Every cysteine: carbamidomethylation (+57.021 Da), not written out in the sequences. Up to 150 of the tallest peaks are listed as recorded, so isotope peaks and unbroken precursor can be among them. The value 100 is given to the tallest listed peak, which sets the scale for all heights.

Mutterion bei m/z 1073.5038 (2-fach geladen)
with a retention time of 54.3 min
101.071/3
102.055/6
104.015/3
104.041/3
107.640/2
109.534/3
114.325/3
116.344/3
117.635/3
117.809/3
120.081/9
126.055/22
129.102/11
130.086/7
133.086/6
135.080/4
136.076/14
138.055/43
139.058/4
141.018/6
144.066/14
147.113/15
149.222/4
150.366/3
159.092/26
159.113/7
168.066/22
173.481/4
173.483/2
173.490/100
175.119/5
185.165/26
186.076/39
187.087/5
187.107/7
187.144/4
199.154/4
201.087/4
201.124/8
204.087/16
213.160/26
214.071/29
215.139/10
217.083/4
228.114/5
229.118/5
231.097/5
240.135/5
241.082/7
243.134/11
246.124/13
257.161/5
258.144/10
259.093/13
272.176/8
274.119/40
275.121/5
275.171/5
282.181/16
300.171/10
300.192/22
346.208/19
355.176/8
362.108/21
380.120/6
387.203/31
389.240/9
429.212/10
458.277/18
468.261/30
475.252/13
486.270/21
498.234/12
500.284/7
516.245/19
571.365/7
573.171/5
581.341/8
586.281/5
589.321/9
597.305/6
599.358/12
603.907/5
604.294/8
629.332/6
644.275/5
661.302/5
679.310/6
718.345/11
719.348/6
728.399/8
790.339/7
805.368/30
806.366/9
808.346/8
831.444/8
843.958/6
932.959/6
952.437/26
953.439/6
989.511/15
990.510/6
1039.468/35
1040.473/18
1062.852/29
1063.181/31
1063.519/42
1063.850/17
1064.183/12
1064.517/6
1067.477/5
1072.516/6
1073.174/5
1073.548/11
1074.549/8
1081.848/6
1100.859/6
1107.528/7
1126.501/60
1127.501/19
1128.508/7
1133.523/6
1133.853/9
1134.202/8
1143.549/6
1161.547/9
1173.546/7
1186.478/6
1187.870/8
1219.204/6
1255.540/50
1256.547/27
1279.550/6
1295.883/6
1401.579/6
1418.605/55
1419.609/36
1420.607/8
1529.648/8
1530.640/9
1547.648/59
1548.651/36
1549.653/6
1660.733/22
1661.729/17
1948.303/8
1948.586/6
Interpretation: IVSWLEYESSFSNEEAQK (high, 99%)
Mods: none
Chemical formula: C96H140N22O34
Cleavages seen: 15 of 17
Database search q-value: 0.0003
Taxon: Homo sapiens
Stretches of unproven order: I1-V2, S12-N13
Fragment ions: 101.071 imm(Q), 102.055 imm(E), 120.081 imm(F), 129.102 y1-H2O, 130.086 y1-NH3, 136.076 imm(Y), 147.113 y1, 159.092 imm(W), 159.113 int(VS-CO), 185.165 a2, 187.107 int(VS), 201.087 int(EA), 213.160 b2, 215.139 int(LE-CO), 217.083 int(ES), 231.097 int(EE-CO), 241.082 int(EE-H2O), 243.134 int(LE), 246.124 int(SW-CO), 257.161 y2-H2O, 258.144 y2-NH3, 259.093 int(EE), 272.176 int(WL-CO), 274.119 int(SW), 275.121 int(SW) 13C, 275.171 y2, 282.181 b3-H2O, 300.171 int(WL), 300.192 b3, 346.208 y3, 387.203 int(SWL), 429.212 int(WLE), 458.277 a4, 468.261 b4-H2O, 475.252 y4, 486.270 b4, 516.245 int(SWLE), 581.341 b5-H2O, 586.281 y5-H2O, 599.358 b5, 604.294 y5, 728.399 b6, 805.368 y7, 806.366 y7 13C, 952.437 y8, 953.439 y8 13C, 1039.468 y9, 1040.473 y9 13C, 1107.528 b9, 1126.501 y10, 1127.501 y10 13C, 1128.508 y10 13C2, 1255.540 y11, 1256.547 y11 13C, 1401.579 y12-NH3, 1418.605 y12, 1419.609 y12 13C, 1420.607 y12 13C2, 1529.648 y13-H2O, 1530.640 y13-H2O 13C, 1547.648 y13, 1548.651 y13 13C, 1549.653 y13 13C2, 1660.733 y14, 1661.729 y14 13C

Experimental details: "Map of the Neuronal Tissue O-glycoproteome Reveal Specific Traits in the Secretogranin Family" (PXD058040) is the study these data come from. Taxon: Homo sapiens. Conditions of this sample: strain: SH-SY5Y; material: conditioned culture medium (secretome); genotype: wild type; medium: serum-free RPMI. Digestion: trypsin. Instrument used: Orbitrap Fusion. Fragmentation used: HCD.